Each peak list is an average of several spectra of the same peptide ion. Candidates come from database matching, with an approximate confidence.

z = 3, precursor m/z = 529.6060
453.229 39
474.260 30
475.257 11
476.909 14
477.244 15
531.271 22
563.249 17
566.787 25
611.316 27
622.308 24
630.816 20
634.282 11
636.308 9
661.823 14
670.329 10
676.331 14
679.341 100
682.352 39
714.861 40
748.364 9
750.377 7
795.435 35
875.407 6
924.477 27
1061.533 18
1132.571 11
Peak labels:
- 474.260: y4
- 611.316: y5 +H
- 682.352: y6 +A
- 795.435: y7 +I
- 924.477: y8 +E
- 1061.533: y9 +H
- 531.271: y9(2+)
- 1132.571: y10 +A
- 566.787: y10(2+)
- 630.816: y11(2+) +Q
- 679.341: y12(2+) +P
- 453.229: y12(3+)
- 714.861: y13(2+) +A
- 476.909: y13(3+)
- 750.377: y14(2+) +A
- 622.308: y11-17(2+)
- 563.249: int PQAHE
- 676.331: int PQAHEI
- 475.257: y4+i
- 477.244: y13(3+)+i
Call: SAAPQAHEIAHGLER
Match probability: 99%

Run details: Sampled organism(s): Zea mays. MS2 fragmentation method: CID.